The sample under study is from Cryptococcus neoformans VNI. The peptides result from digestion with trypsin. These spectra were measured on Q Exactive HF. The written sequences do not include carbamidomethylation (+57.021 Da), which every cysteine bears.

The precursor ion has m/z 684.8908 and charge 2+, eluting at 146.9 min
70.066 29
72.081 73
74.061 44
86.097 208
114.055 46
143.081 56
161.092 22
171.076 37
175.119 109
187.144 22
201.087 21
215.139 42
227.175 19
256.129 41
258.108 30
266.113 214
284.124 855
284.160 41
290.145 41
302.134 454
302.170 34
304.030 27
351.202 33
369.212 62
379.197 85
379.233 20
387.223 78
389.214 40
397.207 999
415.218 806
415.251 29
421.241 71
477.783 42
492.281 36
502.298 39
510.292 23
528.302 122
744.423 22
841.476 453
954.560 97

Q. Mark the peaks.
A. immonium P = 70.066 | immonium V = 72.081 | immonium T = 74.061 | immonium L/I = 86.097 | b1 = 114.055 | y1 = 175.119 | internal TI-CO = 187.144 | b2 = 201.087 | internal TI = 215.139 | internal IL = 227.175 | b3-H2O = 284.124 | internal STI-H2O = 284.160 | y2 = 290.145 | b3 = 302.134 | internal STI = 302.170 | a4 = 387.223 | y3 = 389.214 | b4-H2O = 397.207 | b4 = 415.218 | internal STIL = 415.251 | y7²⁺ = 421.241 | y8²⁺ = 477.783 | y4 = 502.298 | b5-H2O = 510.292 | b5 = 528.302 | y6 = 744.423 | y7 = 841.476 | y8 = 954.560

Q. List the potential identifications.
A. [Acetyl]-ASTILPLELVDR 0.99

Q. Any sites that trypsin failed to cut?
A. Count: 0.

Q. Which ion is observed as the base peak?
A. Ion: b4-H2O. m/z: 397.207. Corresponds to the first 4 residues (ASTI), charge 1+ after loss of water.

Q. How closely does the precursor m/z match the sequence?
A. With a calculated m/z of 684.8903, the error comes to +0.7 ppm.